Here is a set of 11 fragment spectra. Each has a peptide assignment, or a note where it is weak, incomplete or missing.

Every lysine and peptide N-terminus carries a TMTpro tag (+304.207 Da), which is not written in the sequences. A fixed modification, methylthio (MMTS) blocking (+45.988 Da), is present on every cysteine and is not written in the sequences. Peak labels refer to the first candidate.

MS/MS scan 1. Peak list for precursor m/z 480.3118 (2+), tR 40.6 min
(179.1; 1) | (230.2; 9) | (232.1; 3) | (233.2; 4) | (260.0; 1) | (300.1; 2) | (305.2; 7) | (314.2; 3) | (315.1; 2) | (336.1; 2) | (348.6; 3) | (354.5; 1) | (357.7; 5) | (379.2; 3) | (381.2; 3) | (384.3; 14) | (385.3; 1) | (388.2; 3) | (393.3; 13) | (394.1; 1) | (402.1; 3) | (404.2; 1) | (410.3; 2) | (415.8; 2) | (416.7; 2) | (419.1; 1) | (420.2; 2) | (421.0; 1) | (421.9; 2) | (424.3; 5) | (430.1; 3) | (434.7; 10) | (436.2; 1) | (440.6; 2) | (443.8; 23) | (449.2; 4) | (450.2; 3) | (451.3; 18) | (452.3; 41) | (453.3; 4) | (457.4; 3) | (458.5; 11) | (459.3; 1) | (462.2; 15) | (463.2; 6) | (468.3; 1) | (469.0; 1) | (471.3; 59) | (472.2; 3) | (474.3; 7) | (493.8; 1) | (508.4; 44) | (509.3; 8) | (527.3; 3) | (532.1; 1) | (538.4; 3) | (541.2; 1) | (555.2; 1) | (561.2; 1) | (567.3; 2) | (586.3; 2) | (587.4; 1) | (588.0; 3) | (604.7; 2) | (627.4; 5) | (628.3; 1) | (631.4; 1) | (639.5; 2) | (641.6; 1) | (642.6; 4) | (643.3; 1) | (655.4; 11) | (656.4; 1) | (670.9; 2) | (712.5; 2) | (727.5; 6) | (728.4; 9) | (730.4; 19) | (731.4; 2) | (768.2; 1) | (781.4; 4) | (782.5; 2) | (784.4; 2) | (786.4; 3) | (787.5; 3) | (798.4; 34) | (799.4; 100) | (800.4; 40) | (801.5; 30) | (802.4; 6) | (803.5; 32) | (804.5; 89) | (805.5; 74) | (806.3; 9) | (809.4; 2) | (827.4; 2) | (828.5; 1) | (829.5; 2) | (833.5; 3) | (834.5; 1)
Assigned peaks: none
Best match: not identified
Observed mass: 958.609 Da

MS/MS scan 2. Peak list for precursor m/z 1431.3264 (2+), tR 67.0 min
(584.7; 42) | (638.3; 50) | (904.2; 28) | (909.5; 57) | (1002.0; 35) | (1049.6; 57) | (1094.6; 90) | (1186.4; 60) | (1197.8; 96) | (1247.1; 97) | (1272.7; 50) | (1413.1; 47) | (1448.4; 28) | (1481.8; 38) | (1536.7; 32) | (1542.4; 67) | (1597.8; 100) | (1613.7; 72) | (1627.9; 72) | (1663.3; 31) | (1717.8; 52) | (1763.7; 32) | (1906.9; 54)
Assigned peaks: none
Best match: unassigned
Observed mass: 2860.638 Da

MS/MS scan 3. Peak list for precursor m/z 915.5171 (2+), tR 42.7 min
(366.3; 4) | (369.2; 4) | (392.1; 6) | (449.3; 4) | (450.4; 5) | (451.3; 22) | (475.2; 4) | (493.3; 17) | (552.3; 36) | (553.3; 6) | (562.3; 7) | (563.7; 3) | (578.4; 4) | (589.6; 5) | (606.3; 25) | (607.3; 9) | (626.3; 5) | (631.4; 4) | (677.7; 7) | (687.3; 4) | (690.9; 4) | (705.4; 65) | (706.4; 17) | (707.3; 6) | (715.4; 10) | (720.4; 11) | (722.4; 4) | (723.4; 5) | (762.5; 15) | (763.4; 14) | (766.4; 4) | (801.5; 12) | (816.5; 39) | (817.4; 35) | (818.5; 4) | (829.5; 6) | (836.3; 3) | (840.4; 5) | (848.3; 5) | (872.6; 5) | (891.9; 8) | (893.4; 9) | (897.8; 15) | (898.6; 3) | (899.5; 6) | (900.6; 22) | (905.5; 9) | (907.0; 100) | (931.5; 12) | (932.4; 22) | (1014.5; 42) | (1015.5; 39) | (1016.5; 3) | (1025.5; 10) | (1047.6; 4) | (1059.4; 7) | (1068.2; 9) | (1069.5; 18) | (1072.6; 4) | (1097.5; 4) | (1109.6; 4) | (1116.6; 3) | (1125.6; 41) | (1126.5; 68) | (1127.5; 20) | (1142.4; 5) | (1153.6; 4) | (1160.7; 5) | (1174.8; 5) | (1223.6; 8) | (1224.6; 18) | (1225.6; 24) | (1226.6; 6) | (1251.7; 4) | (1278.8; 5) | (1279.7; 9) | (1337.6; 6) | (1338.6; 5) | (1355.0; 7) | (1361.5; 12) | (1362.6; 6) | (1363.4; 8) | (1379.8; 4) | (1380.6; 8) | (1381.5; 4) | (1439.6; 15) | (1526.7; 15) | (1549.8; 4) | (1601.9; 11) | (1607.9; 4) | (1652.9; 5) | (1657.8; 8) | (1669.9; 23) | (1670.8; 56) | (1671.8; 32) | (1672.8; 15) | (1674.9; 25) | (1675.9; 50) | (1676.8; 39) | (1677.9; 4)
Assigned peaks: none
Best match: unknown
Observed mass: 1829.020 Da

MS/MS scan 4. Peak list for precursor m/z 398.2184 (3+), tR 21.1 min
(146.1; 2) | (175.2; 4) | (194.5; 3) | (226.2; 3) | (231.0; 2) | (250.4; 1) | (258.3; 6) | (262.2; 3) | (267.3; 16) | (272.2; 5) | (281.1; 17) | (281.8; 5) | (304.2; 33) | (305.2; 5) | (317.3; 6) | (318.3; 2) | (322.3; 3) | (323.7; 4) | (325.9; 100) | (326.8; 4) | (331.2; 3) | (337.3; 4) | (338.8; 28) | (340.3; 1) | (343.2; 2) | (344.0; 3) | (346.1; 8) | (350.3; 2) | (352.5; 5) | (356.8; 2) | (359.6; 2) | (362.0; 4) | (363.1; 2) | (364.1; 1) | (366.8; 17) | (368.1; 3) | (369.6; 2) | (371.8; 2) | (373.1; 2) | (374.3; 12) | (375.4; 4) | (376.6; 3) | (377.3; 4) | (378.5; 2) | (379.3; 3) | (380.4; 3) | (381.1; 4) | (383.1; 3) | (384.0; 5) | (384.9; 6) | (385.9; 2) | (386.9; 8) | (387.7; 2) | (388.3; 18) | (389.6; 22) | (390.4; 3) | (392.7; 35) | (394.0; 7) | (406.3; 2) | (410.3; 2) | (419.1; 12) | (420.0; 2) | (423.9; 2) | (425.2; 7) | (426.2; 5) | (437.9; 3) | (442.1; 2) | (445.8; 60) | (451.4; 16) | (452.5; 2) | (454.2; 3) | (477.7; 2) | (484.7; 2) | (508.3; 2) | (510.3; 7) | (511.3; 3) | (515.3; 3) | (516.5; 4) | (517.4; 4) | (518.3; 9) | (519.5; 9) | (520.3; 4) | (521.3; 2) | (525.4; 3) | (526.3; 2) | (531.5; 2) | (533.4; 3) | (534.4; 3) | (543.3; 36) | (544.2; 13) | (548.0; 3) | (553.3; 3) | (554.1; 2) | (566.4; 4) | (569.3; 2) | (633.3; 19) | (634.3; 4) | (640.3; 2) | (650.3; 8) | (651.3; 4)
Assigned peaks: y1 +R = 175.2, y2 +S = 262.2, y3 +Y = 425.2, y4 +Q = 553.3, y5 +P = 650.3, y5(2+) = 325.9, b1 +T = 406.3, b2 +H = 543.3, y5-NH3 = 633.3, b2 13C = 544.2, y5-NH3 13C = 634.3, y5 13C = 651.3
Best match: THPQYSR
Match probability: 0.75
Observed mass: 1191.633 Da

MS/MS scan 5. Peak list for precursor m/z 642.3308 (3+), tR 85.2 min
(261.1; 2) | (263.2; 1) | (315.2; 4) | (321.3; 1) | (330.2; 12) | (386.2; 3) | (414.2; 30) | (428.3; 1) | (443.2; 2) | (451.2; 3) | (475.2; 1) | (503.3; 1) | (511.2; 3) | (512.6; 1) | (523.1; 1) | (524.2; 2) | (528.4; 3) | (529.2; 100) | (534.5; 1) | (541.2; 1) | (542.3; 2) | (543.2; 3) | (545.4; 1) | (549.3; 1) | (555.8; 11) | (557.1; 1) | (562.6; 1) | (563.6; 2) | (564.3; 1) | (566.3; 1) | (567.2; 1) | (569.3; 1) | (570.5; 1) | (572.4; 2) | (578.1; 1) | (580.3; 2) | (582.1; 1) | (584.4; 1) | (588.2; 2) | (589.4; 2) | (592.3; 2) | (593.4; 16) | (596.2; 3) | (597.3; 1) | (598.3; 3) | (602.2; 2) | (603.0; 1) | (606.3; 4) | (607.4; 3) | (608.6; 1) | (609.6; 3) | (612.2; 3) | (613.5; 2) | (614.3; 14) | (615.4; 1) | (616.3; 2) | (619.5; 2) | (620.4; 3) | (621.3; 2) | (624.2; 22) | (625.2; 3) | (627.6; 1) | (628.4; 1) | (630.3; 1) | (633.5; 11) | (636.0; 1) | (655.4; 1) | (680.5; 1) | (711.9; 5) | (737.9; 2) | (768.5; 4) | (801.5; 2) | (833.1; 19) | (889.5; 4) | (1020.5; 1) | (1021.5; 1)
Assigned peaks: none
Best match: none found
Observed mass: 1923.971 Da

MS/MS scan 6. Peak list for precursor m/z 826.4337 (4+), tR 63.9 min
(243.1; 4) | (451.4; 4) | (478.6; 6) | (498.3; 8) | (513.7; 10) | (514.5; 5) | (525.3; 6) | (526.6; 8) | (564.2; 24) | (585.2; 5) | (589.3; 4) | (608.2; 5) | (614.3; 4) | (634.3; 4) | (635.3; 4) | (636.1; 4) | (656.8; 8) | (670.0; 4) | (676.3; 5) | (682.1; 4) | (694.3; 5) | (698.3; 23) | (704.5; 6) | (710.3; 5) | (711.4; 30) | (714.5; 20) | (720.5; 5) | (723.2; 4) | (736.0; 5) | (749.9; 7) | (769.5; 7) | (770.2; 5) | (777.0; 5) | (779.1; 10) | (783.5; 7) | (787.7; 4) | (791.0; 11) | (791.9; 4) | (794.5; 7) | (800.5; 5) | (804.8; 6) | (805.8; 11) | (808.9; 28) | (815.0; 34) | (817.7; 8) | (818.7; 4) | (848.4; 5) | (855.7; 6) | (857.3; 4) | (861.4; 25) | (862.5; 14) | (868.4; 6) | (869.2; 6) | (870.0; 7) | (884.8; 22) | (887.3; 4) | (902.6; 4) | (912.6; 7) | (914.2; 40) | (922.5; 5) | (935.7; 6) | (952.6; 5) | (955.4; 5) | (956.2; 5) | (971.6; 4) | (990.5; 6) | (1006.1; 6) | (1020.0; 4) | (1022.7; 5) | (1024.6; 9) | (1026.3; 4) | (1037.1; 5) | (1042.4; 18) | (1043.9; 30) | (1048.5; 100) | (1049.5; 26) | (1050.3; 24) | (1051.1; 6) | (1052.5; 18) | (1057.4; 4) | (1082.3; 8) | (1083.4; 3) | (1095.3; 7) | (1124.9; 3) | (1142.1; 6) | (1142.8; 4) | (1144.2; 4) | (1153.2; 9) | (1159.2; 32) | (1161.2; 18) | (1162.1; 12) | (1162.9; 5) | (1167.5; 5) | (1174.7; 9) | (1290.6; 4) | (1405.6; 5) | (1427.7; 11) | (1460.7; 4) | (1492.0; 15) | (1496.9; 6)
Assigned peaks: none
Best match: no reliable match
Observed mass: 3301.706 Da

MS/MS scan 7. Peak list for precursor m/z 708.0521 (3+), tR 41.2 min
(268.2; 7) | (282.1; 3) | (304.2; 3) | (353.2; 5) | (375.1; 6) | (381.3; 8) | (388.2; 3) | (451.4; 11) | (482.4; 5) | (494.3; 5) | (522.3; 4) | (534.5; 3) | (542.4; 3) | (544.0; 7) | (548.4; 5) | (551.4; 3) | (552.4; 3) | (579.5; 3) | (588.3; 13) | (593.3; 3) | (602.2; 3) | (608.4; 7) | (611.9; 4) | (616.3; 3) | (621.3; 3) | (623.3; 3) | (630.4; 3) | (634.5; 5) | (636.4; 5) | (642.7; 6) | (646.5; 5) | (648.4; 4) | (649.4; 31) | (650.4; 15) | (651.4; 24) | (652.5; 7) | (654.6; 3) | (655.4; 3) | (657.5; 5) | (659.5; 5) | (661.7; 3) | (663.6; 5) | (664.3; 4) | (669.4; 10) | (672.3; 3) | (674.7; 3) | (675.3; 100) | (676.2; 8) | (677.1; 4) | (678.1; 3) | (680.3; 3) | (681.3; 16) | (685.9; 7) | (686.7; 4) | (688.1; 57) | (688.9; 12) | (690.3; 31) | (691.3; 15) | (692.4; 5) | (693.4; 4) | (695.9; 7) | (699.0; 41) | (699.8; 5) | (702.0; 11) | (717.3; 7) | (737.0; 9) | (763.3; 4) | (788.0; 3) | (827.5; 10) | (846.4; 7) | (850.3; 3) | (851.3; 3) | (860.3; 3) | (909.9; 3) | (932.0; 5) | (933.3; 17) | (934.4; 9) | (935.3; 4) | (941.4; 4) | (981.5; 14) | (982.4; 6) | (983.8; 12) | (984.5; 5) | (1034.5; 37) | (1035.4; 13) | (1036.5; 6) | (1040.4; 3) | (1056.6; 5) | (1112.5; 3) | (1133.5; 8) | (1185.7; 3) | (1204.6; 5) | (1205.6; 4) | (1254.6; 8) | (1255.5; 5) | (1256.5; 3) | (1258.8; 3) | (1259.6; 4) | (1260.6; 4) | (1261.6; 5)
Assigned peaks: none
Best match: unknown
Observed mass: 2121.134 Da

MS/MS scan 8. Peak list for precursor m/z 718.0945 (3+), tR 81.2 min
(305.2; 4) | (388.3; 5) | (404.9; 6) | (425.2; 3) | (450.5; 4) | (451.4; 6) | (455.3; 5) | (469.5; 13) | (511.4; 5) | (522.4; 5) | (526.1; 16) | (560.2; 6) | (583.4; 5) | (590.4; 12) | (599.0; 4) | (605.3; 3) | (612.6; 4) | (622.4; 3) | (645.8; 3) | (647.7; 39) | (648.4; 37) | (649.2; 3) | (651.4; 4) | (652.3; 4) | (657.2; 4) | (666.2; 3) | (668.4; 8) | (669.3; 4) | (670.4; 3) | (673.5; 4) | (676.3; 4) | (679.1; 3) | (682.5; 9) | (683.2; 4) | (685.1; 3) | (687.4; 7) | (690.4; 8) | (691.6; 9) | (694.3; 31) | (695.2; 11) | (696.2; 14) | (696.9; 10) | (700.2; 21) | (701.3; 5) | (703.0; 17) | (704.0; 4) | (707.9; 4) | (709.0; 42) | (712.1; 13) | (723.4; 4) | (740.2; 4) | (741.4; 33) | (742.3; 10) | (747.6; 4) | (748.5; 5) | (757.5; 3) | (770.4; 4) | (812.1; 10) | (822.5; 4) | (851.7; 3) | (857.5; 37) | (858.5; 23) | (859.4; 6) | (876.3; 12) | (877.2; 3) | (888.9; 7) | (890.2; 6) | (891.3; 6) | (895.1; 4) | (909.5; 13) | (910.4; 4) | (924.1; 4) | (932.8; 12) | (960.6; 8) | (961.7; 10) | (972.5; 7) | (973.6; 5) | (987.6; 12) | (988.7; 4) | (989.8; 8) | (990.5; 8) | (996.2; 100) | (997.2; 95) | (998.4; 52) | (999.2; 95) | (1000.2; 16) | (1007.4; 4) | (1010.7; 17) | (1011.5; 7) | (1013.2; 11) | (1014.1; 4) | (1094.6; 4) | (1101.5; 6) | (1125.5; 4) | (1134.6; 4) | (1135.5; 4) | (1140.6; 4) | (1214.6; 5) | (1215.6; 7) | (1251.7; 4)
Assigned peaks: none
Best match: no reliable match
Observed mass: 2151.262 Da

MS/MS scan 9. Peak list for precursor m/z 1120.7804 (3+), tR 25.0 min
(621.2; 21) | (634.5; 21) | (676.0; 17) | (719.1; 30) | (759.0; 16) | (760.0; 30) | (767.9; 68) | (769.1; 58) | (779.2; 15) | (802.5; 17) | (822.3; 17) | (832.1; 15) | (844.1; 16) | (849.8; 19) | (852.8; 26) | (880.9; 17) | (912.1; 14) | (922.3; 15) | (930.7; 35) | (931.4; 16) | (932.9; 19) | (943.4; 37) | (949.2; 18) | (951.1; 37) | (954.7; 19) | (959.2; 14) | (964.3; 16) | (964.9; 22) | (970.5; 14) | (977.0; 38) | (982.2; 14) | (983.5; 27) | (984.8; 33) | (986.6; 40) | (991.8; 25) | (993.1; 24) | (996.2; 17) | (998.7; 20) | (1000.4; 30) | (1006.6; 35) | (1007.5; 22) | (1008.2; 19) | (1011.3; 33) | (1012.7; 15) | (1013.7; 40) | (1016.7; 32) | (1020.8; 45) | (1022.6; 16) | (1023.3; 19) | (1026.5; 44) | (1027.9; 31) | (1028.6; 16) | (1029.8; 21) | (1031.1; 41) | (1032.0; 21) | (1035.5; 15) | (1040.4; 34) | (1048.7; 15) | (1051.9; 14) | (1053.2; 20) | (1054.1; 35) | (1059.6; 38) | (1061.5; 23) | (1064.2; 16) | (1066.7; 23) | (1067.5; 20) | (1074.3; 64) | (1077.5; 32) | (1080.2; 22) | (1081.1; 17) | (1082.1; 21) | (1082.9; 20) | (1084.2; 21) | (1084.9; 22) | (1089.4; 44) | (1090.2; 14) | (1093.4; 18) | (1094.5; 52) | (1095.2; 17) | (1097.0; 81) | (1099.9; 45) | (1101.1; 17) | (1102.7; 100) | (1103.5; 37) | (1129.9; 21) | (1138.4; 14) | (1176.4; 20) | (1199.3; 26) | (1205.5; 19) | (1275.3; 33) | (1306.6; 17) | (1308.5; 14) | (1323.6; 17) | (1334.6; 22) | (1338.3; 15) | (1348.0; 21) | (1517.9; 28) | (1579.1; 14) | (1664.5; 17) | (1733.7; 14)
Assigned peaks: none
Best match: unidentified
Observed mass: 3359.319 Da

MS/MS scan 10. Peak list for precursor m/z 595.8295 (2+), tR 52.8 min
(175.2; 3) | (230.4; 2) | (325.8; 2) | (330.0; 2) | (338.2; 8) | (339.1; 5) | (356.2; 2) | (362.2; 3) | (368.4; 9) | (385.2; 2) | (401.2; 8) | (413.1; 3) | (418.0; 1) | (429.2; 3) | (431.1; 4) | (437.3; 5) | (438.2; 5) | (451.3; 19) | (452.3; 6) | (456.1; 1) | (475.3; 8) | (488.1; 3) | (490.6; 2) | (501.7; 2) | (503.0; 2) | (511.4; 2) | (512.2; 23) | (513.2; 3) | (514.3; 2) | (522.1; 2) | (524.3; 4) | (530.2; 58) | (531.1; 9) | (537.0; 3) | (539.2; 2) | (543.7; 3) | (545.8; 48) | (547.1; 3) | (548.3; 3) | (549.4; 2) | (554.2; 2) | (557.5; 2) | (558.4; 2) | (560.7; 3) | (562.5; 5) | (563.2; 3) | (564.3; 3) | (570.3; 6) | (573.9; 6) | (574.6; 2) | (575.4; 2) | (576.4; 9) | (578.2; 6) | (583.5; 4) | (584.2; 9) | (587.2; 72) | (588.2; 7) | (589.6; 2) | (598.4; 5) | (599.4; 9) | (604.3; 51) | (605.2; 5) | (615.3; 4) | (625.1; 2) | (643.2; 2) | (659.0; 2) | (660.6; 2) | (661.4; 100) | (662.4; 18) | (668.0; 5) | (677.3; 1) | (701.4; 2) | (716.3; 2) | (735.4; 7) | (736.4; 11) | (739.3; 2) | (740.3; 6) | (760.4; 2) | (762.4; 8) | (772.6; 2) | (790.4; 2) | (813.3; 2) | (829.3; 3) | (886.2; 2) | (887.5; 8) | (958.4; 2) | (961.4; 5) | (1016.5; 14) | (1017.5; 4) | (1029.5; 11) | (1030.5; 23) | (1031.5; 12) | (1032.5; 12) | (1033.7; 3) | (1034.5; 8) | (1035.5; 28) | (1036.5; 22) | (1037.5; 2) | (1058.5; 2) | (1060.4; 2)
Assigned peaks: y1 +R = 175.2, y5 = 716.3, y6 +L = 829.3, b1 +G = 362.2, b2 +L = 475.3, b3 +E = 604.3, b4 +P = 701.4, b5 +W = 887.5, b6 +E = 1016.5, y4-NH3 = 570.3, a3 = 576.4, b3 13C = 605.2, b6 13C = 1017.5
Best match: GLEPWER
Match probability: 0.75
Observed mass: 1189.644 Da

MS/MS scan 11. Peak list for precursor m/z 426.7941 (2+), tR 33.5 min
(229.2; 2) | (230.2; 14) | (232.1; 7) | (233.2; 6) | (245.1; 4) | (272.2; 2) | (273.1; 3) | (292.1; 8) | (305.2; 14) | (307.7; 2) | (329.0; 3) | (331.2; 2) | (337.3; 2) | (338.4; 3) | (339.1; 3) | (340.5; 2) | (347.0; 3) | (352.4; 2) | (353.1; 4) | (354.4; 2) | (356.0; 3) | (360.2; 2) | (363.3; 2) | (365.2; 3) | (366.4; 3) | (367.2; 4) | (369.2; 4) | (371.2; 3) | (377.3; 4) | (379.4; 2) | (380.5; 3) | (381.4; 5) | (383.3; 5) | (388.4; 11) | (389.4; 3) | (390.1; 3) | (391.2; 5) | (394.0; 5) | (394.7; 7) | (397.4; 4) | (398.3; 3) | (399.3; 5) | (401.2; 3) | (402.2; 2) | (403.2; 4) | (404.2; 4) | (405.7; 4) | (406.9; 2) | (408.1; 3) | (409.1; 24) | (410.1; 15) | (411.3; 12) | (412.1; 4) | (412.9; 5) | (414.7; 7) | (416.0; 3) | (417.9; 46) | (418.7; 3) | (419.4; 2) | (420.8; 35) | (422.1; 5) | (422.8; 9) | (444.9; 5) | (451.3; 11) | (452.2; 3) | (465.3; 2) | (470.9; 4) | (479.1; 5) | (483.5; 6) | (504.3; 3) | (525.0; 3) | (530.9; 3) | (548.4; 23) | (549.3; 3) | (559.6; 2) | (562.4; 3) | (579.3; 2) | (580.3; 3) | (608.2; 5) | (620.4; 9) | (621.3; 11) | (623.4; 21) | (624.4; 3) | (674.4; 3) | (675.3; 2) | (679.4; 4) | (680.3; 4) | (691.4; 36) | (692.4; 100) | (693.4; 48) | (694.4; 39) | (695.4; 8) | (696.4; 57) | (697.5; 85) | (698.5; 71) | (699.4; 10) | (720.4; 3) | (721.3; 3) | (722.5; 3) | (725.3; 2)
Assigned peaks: none
Best match: no reliable match
Observed mass: 851.574 Da

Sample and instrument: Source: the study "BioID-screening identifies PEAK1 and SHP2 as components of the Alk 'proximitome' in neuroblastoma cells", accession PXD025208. The biological material was derived from Homo sapiens. The study used BioID proximity labelling to identify proteins near the receptor tyrosine kinase ALK in neuroblastoma cells. Cells expressing inducible ALK-BirA* fusions were stimulated with ALKAL ligands with or without the ALK inhibitor lorlatinib. Biotinylated proteins were pulled down and quantified by TMT multiplexing. The sample: strain: neuroblastoma cell line expressing inducible ALK-BirA*; material: cells; extract: streptavidin pull-down of biotinylated proteins. Enzymatic digestion was performed using trypsin. Mass spectrometer: Orbitrap Fusion Lumos. Fragmentation method: CID. Fragment tolerance: 0.5 m/z.